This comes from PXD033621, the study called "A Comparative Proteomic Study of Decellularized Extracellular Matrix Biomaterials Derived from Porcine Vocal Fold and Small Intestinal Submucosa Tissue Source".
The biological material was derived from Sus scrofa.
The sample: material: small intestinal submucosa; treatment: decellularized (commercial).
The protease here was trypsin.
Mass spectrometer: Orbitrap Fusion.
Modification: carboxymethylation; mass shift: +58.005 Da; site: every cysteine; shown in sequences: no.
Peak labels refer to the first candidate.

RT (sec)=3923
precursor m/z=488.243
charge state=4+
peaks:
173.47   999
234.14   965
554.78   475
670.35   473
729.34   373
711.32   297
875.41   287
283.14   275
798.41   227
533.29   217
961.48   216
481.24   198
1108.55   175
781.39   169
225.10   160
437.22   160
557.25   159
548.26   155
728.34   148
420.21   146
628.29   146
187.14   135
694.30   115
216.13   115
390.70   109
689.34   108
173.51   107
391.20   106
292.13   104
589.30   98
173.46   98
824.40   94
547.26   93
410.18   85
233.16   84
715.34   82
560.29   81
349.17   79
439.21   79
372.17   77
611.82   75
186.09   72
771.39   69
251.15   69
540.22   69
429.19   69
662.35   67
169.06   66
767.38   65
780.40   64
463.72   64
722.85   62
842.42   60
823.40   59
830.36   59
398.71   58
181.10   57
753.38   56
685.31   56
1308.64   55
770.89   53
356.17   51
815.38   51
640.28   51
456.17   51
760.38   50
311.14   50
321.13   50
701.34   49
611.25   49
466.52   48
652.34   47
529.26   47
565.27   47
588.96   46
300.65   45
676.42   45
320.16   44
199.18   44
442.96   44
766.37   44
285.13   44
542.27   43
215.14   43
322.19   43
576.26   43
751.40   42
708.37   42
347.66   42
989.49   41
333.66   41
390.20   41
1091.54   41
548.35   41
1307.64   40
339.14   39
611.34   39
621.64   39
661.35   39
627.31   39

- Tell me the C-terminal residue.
  Lysine [K].

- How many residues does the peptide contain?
  Number of residues: 17.

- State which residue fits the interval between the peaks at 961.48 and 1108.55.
  With a residue mass of 147.07, phenylalanine (F) matches the gap of 147.07.

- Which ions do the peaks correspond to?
  234.14 y2 +SK, 349.17 y3 +D, 420.21 y4 +A, 533.29 y5 +L, 670.35 y6 +H, 798.41 y7 +Q, 961.48 y8 +Y, 481.24 y8 2+, 1108.55 y9 +F, 554.78 y9 2+, 770.89 y13 2+, 588.96 y15 3+ +SH, 186.09 b2 +AN, 410.18 b4 +SH, 557.25 b5 +F, 628.29 b6 +A, 729.34 b7 +T, 842.42 b8 +I, 989.49 b9 +F, 216.13 y2-H2O, 652.34 y6-H2O, 780.40 y7-H2O, 781.39 y7-NH3, 390.70 y7-H2O 2+, 391.20 y7-NH3 2+, 169.06 b2-NH3, 540.22 b5-NH3, 711.32 b7-H2O, 356.17 b7-H2O 2+, 824.40 b8-H2O, 529.26 a5, 701.34 a7, 187.14 internal TI-CO, 215.14 internal TI, 225.10 internal SH, 251.15 internal HL, 283.14 internal FY-CO, 285.13 internal HF, 292.13 internal YQ, 311.14 internal FY, 320.16 internal FAT, 321.13 internal NSH-H2O, 322.19 internal HLA, 339.14 internal NSH, 372.17 internal SHF, 429.19 internal YQH, 437.22 internal HLAD, 576.26 internal FYQH, 771.39 y13 2+ iso1

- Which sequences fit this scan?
  ANSHFATIFYQHLADSK, probability 0.99

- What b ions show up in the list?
  b2, b4, b5, b6, b7, b8 and b9.

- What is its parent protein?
  Antithrombin-III (A0A8D0Y1Q2), residues 87 to 103 (shared; other genes: 12).

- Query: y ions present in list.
  y2, y3, y4, y5, y6, y7, y8, y9, y13 and y15.

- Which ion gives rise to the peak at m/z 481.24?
  m/z 481.24 is labelled y8 2+, which refers to the last 8 residues (YQHLADSK), charge 2+.